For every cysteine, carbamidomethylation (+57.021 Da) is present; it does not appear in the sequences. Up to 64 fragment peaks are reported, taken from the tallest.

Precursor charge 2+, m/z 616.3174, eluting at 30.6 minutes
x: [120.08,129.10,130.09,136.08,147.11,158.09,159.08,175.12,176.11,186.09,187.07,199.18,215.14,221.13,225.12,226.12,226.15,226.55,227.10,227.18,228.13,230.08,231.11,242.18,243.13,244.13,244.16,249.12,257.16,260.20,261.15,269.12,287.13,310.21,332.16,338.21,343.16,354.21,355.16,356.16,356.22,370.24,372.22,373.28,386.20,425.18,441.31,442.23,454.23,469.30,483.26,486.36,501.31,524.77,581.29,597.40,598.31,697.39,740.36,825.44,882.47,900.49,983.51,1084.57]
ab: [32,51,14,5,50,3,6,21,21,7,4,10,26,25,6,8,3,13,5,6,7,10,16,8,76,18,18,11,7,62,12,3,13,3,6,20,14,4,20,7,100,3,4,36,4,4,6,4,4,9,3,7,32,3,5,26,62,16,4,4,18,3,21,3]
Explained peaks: 120.08 = Imm-F | 129.10 = y1-H2O | 130.09 = y1-NH3 | 147.11 = y1 | 221.13 = a2 | 226.15 = y2-H2O | 231.11 = b2-H2O | 244.16 = y2 | 249.12 = b2 | 269.12 = int. TGQ-H2O | 287.13 = int. TGQ | 332.16 = b3-H2O | 354.21 = y3-H2O | 372.22 = y3 | 386.20 = int. TGQV | 454.23 = int. QVPE | 483.26 = y4-H2O | 581.29 = y5-NH3 | 697.39 = y6 | 825.44 = y7 | 882.47 = y8 | 983.51 = y9
Best match: FTTGQVPEQPK
Posterior probability: 99%
PTMs: none | Molecular formula: C55H86N14O18 | Theoretical neutral mass: 1230.6245 Da | Precursor error: -3.4 ppm | Backbone bonds with an ion: 7 of 10 | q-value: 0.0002 | Source protein: Fibronectin type-III domain-containing protein (Ferpe_1845, H9UEF3) | Residues: 641-651 | Taxon: Fervidobacterium pennivorans | Measured neutral mass: 1230.620 Da | Order taken from the database: F1-T2, V6-E8

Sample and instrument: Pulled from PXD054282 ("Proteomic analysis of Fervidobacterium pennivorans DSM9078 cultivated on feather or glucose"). Material from Fervidobacterium pennivorans DSM 9078 was analysed. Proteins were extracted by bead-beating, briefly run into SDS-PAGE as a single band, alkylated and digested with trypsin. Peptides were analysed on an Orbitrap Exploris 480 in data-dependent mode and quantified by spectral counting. Sample details: strain: DSM 9078; genome: CP003260. Proteolytic enzyme: trypsin. The experiment used Orbitrap Exploris 480 as its mass spectrometer.